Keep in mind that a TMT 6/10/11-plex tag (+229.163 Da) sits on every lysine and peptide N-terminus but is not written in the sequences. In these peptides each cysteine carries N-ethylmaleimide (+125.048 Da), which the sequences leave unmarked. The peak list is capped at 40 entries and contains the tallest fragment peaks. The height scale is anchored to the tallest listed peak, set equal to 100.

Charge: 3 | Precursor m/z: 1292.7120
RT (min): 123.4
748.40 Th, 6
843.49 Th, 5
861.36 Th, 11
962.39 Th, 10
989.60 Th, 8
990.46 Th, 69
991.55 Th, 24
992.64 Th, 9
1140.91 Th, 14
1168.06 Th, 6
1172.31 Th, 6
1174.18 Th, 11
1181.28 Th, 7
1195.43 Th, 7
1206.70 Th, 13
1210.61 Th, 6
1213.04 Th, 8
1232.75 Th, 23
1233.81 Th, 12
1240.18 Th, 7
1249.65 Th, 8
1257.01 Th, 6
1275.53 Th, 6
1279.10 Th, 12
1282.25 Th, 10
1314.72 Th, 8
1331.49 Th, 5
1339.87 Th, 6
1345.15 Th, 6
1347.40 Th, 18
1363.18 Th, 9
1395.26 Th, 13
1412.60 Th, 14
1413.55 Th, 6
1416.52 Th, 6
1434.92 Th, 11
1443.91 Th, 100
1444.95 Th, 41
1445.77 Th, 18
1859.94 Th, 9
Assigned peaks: 1443.91 -> y10 or y24++ | 990.46 -> b7 | 991.55 -> b7 13C | 1232.75 -> y20++ | 1140.91 -> y18++ | 1412.60 -> b11 | 1395.26 -> y23++ | 861.36 -> b6 or y5 | 1434.92 -> y24-H2O++ | 1282.25 -> y21++ | 962.39 -> a7 | 989.60 -> y6 | 748.40 -> b5 | 1413.55 -> b11 13C
Interpretation: TENSSLEPPEVPSPILQNEAALEVLQESIKR
Match confidence: 0.90
Other candidates: none
Elemental formula: C164[13C]8H285N41[15N]2O57; Calculated mass: 3875.0934 Da; Error: +5.4 ppm; Explained intensity: 56%; Cleavages seen: 7 of 30; Source protein: TAF5-like RNA polymerase II p300/CBP-associated factor-associated factor 65 kDa subunit 5L (Taf5l, Q91WQ5); Location: 218-248; Species: Mus musculus; Observed mass: 3875.114 Da; Order not fixed by the main ion series: T1-S5, L6-E7, P9-E10, P12-S13, P14-L25, Q26-R31

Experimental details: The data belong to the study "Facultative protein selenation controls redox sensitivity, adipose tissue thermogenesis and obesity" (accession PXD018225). Species of origin: Mus musculus. Cleaved with trypsin. Acquired on LTQ Orbitrap Velos with CID. Low-resolution MS/MS; allow 0.5 m/z on fragment masses.